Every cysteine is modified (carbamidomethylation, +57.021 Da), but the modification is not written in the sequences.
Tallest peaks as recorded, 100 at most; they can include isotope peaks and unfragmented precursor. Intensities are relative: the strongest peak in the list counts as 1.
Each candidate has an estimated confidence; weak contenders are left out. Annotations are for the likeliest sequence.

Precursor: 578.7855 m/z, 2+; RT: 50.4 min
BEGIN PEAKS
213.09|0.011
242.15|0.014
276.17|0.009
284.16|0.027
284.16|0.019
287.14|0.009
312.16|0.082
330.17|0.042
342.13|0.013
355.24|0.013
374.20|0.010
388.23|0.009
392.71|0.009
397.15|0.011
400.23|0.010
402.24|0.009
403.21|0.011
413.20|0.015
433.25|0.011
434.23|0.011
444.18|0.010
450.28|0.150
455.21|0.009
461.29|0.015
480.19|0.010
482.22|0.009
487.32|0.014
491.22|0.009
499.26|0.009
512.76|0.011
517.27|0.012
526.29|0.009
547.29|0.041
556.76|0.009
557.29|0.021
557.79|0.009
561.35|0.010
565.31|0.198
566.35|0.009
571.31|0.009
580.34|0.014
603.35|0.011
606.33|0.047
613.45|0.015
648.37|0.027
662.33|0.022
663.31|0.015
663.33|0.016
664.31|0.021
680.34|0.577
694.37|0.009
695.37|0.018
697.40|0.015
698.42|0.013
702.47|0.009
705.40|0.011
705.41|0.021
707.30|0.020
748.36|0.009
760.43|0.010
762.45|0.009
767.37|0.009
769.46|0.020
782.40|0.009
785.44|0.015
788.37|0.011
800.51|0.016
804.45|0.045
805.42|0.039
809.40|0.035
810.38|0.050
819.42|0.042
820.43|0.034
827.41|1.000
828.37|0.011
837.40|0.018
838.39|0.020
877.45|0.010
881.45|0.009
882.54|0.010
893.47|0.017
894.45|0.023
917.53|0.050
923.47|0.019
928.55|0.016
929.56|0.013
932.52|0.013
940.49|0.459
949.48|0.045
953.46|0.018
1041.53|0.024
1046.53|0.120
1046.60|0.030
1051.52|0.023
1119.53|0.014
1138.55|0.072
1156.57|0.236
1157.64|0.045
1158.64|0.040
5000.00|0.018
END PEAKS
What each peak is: 450.28 is y3; 565.31 is y4; 680.34 is y5; 827.41 is y6; 940.49 is y7; 1041.53 is y8; 330.17 is b3; 707.30 is b6; 433.25 is y3-NH3; 547.29 is y4-H2O; 662.33 is y5-H2O; 663.31 is y5-NH3; 809.40 is y6-H2O; 810.38 is y6-NH3; 923.47 is y7-NH3; 512.76 is y8-NH3²⁺; 312.16 is b3-H2O; 1156.57 is precursor; 276.17 is internal FK; 663.33 is y5-H2O iso1
Best match: DTLFDDFKR (confident, 99%)
Modified residues: none; Chemical formula: C52H77N13O17; Calculated mass: 1155.5560 Da; Error: +0.4 ppm; Backbone bonds with an ion: 6 of 8; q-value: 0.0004; Neutral mass: 1155.556 Da

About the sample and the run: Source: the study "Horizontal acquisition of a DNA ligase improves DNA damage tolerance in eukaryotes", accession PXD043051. The biological source of the sample is Adineta vaga. Recorded for this sample: material: whole animal soluble protein extract. Protease used: trypsin. Instrument | timsTOF Pro.